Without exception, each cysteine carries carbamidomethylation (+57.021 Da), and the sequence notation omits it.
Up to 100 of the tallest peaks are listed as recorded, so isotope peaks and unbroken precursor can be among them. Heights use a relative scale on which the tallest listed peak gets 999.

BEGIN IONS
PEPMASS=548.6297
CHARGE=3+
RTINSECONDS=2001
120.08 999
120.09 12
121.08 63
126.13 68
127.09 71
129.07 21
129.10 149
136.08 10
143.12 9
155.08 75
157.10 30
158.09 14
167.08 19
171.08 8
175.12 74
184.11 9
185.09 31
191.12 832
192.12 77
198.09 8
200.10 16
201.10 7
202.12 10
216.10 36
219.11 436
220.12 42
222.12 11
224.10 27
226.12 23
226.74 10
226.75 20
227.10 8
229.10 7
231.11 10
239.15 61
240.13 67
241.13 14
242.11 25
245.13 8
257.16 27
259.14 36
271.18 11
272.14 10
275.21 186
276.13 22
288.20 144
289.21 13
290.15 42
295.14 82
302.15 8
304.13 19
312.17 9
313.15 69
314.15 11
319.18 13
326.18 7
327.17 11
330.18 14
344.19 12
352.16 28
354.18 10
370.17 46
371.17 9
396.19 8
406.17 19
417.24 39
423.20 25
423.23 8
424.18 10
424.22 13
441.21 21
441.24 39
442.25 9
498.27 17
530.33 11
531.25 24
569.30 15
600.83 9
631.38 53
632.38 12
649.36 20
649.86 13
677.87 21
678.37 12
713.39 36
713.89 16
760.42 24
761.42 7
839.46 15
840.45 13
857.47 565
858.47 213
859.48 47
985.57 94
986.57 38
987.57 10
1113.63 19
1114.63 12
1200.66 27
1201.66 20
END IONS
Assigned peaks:
120.08  imm. F
191.12  a2
857.47  y7
219.11  b2
858.47  y7 M+1
288.20  y2
985.57  y8
295.14  int PSQ-18
192.12  a2 M+1
155.08  int GP
175.12  y1
127.09  int GP-28
313.15  int PSQ
121.08  imm. F M+1
631.38  y5
859.48  y7 M+2
370.17  int GPSQ
220.12  b2 M+1
290.15  b3
417.24  y3
441.24  int PSQK
986.57  y8 M+1
216.10  int SQ
713.39  y13^2+
185.09  int PS
157.10  int PS-28
224.10  int GPS-18
257.16  int QK
1200.66  y10
242.11  int GPS
760.42  y6
531.25  b6
226.12  int AGP
276.13  int FAG
129.07  int AG
677.87  y12^2+
649.36  y11^2+
1201.66  y10 M+1
1113.63  y9
167.08  int PS-18
713.89  y13^2+ M+1
839.46  y7-18
158.09  y1-17
840.45  y7-17
649.86  y11^2+ M+1
289.21  y2 M+1
1114.63  y9 M+1
344.19  int SQK
678.37  y12^2+ M+1
632.38  y5 M+1
314.15  int PSQ M+1
530.33  y4
271.18  y2-17
272.14  b3-18
987.57  y8 M+2
600.83  y10^2+
442.25  int PSQK M+1
371.17  int GPSQ M+1
198.09  int SQ-18
227.10  int PE
761.42  y6 M+1
326.18  int SQK-18
201.10  b2-18
Best candidate: AFAGPSQKPETIELR
How sure: very high
Elemental formula: C73H118N20O23 | Precursor mass error: -0.4 ppm | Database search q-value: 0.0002 | Source protein: Thrombospondin-4 (THBS4, P35443) | Neutral mass: 1642.867 Da | Stretches of unproven order: A1-F2

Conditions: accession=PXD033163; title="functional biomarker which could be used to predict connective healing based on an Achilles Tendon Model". This sample is of Homo sapiens origin. Experimental condition: material: Achilles tendon biopsy; clinical group: acute Achilles tendon rupture; method: C18 nanoLC, Q Exactive HF, data-dependent HCD. The digestion used trypsin. Fragmentation mode: HCD.